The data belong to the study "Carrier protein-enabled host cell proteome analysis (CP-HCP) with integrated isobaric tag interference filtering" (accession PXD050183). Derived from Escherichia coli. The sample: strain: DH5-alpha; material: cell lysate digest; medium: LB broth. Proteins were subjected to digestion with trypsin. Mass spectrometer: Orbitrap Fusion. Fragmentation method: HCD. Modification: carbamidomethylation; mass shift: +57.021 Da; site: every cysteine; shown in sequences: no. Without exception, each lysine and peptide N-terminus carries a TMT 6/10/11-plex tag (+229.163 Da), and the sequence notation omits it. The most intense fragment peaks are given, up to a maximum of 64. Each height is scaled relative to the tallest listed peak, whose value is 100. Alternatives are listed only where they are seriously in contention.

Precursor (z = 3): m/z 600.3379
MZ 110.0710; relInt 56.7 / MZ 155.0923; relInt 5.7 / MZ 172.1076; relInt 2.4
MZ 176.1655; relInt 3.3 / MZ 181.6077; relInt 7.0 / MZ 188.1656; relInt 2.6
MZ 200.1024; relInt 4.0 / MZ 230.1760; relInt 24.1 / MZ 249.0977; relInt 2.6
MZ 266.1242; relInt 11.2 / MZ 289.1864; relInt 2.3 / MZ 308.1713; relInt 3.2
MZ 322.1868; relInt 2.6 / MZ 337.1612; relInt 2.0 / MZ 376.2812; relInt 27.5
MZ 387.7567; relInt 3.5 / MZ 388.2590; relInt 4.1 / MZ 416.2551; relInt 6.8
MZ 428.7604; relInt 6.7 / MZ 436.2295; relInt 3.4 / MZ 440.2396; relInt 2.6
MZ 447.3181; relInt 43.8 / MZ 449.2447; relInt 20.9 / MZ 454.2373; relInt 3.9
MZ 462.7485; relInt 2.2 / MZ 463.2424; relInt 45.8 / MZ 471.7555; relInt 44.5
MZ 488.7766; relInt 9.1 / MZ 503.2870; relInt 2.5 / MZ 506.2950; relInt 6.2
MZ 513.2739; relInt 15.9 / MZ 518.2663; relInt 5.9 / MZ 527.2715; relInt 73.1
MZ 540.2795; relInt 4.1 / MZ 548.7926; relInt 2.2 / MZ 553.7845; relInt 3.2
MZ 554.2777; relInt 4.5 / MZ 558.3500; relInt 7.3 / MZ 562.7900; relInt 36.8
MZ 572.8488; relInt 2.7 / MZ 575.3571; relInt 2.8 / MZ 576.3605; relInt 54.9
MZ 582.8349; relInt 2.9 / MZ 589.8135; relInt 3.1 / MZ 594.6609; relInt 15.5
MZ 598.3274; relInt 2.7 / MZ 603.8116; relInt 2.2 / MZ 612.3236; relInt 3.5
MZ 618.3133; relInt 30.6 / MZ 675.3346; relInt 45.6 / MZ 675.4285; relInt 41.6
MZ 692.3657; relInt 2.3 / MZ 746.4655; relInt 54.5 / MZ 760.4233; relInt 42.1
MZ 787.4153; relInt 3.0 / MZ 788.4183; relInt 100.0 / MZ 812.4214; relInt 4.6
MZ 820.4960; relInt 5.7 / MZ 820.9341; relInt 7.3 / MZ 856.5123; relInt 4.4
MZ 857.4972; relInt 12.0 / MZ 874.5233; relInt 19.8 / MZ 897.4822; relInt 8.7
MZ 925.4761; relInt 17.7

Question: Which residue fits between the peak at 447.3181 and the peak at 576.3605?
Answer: The gap equals 129.0424 and corresponds to glutamate (E), which has a residue mass of 129.0426.

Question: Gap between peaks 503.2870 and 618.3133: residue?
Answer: The observed gap, 115.0263, agrees with the residue mass of aspartate (D), 115.0269.

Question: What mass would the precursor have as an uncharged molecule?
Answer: From (m/z − 1.00728) × 3 we get 1797.992 Da.

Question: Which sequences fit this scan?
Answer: WSDGLHQAVEAK - 99%

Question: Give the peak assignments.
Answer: 110.07 = immonium H; 172.11 = internal-QA-CO; 200.10 = internal-QA; 266.12 = internal-HQ; 308.17 = internal-GLH; 337.16 = internal-HQA; 376.28 = y1; 388.26 = a1; 416.26 = b1; 428.76 = y6-H2O++; 436.23 = internal-GLHQ; 447.32 = y2; 454.24 = b6-H2O++; 463.24 = b6++; 503.29 = b2; 506.30 = y7++; 518.27 = b7-H2O++; 527.27 = b7++; 553.78 = b8-H2O++; 554.28 = b8-NH3++; 558.35 = y3-H2O; 562.79 = b8++; 576.36 = y3; 582.83 = y9-NH3++; 594.66 = parent-NH3+++; 603.81 = b9-NH3++; 612.32 = b9++; 618.31 = b3; 675.33 = b4; 675.43 = y4; 746.47 = y5; 760.42 = a5; 788.42 = b5; 856.51 = y6-H2O; 857.50 = y6-NH3; 874.52 = y6; 897.48 = a6; 925.48 = b6

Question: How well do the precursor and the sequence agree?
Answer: m/z (calc) = 600.3333; error = +7.7 ppm.

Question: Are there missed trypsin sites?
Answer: No.